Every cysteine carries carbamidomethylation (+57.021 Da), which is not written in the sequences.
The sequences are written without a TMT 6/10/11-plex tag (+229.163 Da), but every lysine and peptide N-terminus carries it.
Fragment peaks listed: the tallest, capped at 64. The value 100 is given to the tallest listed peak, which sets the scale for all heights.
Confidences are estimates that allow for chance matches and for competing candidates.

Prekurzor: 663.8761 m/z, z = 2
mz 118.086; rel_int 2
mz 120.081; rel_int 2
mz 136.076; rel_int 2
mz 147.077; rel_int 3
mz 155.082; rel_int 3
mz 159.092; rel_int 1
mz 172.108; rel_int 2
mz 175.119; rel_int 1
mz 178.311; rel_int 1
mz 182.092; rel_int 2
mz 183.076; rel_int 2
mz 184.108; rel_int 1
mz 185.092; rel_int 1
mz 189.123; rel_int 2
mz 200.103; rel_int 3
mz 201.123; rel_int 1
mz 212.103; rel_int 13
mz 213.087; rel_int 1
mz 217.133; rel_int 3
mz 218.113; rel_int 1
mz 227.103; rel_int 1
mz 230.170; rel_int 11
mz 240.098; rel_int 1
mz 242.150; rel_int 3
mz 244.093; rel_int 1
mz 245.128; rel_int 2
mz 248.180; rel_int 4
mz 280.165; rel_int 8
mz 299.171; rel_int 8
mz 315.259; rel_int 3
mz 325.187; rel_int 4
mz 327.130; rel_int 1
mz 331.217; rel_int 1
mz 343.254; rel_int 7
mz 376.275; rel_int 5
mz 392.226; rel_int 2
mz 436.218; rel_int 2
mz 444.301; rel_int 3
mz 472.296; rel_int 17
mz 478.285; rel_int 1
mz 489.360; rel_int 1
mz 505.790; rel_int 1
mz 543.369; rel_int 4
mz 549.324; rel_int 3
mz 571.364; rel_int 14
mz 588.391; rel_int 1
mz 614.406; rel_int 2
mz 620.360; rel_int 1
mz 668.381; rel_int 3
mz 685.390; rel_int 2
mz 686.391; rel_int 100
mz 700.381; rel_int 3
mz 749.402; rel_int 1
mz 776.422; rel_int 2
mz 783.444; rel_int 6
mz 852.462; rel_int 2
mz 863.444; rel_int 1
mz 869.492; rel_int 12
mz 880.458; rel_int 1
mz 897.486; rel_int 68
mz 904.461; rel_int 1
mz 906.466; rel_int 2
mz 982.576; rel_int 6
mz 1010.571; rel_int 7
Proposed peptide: LEVDPNIQAV, high
Calculated monoisotopic mass: 1325.7394 Da; Matched intensity: 80%; Bond coverage: 9 of 9; Peptide ends: one end was not made by the enzyme
Ions assigned: y1 = 118.086, QA-CO internal = 172.108, PN-CO internal = 184.108, DP-CO internal = 185.092, y2 = 189.123, QA internal = 200.103, PN internal = 212.103, DP internal = 213.087, cleaved tag = 230.170, IQ internal = 242.150, y3-H2O = 299.171, a1 = 315.259, PNI internal = 325.187, DPN internal = 327.130, b1 = 343.254, a2 = 444.301, b2 = 472.296, a3 = 543.369, b3 = 571.364, b4-H2O = 668.381, b4 = 686.391, b5 = 783.444, a6 = 869.492, b6-NH3 = 880.458, b6 = 897.486, a7 = 982.576, b7 = 1010.571

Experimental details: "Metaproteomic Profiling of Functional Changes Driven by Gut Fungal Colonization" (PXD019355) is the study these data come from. The sample originates from Mus musculus. Conditions of this sample: material: jejunal tissue. Digestion was done with trypsin. Acquired on Orbitrap Fusion Lumos with HCD.